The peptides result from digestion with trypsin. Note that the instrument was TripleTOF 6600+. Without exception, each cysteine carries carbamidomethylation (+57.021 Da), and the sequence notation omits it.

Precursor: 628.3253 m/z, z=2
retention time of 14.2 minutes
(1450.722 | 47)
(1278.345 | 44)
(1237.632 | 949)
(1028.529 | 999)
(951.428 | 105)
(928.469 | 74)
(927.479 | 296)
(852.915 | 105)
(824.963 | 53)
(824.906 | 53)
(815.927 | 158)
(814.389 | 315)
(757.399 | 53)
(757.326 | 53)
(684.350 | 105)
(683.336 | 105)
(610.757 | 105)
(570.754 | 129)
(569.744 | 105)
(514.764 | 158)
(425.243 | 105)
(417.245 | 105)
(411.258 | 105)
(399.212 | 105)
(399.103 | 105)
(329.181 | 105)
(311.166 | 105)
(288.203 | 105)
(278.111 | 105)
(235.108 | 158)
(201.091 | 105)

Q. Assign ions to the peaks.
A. 288.203 -> y2 +IR, 417.245 -> y3 +E, 683.336 -> y5 +EH, 814.389 -> y6 +M, 927.479 -> y7 +L, 1028.529 -> y8 +T, 514.764 -> y8²⁺, 329.181 -> b3 +QVT, 311.166 -> b3-H2O, 425.243 -> b4-NH3, 684.350 -> b6-H2O, 951.428 -> b8-NH3

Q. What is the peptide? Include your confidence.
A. QVTLMEHEIR
P(correct): 99%

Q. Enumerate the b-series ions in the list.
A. b3.

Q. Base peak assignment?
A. m/z 1028.529 represents y8, namely the last 8 residues (TLMEHEIR), charge 1+.

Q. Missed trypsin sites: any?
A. No.

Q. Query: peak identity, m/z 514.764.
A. The signal at m/z 514.764 corresponds to y8²⁺, namely the last 8 residues (TLMEHEIR), charge 2+.